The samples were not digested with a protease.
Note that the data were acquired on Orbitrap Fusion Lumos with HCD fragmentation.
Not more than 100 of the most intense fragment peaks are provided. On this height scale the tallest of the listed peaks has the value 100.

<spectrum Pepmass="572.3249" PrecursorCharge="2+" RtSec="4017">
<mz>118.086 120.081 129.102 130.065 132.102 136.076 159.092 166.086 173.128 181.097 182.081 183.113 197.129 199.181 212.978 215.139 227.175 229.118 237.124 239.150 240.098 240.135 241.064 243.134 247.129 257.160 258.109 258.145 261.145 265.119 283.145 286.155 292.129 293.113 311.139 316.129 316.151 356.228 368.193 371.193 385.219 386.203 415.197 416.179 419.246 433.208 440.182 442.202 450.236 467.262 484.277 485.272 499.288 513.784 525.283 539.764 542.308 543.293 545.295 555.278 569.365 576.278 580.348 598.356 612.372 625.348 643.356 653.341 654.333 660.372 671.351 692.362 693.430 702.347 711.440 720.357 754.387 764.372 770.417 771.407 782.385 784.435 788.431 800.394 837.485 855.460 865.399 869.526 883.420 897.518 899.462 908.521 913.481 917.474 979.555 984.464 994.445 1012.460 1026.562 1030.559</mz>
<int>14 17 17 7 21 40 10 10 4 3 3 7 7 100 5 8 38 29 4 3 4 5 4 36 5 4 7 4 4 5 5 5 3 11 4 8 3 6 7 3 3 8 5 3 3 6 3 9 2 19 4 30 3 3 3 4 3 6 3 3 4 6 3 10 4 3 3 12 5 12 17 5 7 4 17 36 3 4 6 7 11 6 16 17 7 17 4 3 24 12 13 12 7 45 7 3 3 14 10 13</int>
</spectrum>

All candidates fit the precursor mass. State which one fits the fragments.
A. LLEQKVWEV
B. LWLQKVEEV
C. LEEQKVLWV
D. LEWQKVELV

A, LLEQKVWEV. The counts of b and y ions that match are 14 for A, 6 for B, 5 for C and 7 for D.

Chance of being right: 0.99
Assignments:
  118.086 y1
  159.092 immonium W
  199.181 a2
  227.175 b2
  229.118 y2-H2O
  247.129 y2
  356.228 int. QKV
  371.193 int. LEQ
  386.203 y6-NH3^2+
  415.197 y3-H2O
  433.208 y3
  450.236 y7-H2O^2+
  484.277 b4
  485.272 int. EQKV
  499.288 int. LEQK
  513.784 b8^2+
  542.308 int. QKVW
  543.293 int. KVWE
  612.372 b5
  660.372 y5
  693.430 b6-H2O
  711.440 b6
  770.417 y6-H2O
  771.407 y6-NH3
  788.431 y6
  869.526 a7
  897.518 b7
  899.462 y7-H2O
  917.474 y7
  1026.562 b8
  1030.559 y8